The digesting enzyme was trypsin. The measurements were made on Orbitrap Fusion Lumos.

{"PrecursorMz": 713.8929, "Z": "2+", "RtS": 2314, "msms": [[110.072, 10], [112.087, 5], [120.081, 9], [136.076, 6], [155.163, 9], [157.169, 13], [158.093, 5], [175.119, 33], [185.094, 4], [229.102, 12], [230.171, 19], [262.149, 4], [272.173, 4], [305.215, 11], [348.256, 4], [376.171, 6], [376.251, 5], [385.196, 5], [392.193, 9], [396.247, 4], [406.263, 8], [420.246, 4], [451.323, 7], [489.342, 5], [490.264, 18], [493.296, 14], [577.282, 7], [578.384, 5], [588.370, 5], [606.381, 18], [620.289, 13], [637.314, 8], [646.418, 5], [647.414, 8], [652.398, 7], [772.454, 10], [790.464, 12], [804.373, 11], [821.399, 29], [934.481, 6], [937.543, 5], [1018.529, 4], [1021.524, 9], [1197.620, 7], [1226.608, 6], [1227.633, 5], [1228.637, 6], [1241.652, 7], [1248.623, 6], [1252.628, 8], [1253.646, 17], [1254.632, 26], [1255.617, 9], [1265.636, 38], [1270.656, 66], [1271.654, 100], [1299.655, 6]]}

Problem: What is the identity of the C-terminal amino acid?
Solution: It is arginine (R).

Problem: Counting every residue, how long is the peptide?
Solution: Length: 10 residues.

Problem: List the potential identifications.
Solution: [TMTpro]-TSLPSPMFSR
Reliability: near certain

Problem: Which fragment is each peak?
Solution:
ion	m/z
Imm-R-NH3	112.087
Imm-F	120.081
y1-NH3	158.093
y1	175.119
y2	262.149
intact tag	305.215
int(PMF)	376.171
y3-NH3	392.193
b1	406.263
b2	493.296
a3	578.384
b3-H2O	588.370
b3	606.381
y5-NH3	620.289
y5	637.314
b5-H2O	772.454
b5	790.464
y7-NH3	804.373
y7	821.399
y8	934.481
y9	1021.524

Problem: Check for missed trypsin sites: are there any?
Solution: Count: 0.